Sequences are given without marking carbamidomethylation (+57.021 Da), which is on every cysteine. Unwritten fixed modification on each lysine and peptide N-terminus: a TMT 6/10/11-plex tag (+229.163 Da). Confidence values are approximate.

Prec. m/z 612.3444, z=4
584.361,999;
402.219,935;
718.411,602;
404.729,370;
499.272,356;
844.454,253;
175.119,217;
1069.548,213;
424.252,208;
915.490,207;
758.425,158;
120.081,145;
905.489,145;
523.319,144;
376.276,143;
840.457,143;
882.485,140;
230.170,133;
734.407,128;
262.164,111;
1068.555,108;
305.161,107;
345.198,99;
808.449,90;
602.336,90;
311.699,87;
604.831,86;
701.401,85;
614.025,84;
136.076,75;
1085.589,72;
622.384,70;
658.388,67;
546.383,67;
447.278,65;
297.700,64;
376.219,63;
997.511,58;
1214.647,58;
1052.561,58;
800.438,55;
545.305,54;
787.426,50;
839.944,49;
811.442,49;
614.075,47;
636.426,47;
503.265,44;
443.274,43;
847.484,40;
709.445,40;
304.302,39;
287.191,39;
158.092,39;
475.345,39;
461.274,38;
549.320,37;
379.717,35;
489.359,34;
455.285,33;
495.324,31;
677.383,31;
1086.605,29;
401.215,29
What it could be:
1. FTAQGLPDLNHSQVYAVK	0.90
Elemental formula: C106[13C]8H178N26[15N]2O31 | Calculated monoisotopic mass: 2445.3422 Da | Matched intensity: 11% | Cleavages seen: 8 of 17 | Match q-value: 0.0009 | Organism: Rattus norvegicus | Measured neutral mass: 2445.348 Da | Stretches of unproven order: F1-A3, P7-V14
Fragment assignments: 120.081 (F immonium), 136.076 (Y immonium), 230.170 (whole tag), 376.276 (y1), 475.345 (y2), 546.383 (y3), 549.320 (b3), 677.383 (b4), 709.445 (y4), 734.407 (b5), 800.438 (y12(2+)), 847.484 (b6)

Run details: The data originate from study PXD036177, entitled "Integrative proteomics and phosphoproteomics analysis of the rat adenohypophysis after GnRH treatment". Sample from Rattus norvegicus. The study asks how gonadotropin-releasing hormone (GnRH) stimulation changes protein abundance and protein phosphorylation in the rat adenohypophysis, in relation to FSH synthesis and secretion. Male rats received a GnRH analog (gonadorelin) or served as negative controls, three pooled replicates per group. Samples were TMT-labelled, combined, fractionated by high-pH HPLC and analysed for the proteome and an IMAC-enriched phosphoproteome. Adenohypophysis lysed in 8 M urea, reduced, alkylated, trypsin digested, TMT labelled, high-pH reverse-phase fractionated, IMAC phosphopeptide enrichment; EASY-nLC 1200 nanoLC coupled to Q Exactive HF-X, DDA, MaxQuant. Experimental condition: material: adenohypophysis; multiplexed conditions: negative control and GnRH (gonadorelin) treated. Digestion of the proteins employed trypsin. MS2 fragmentation method: HCD.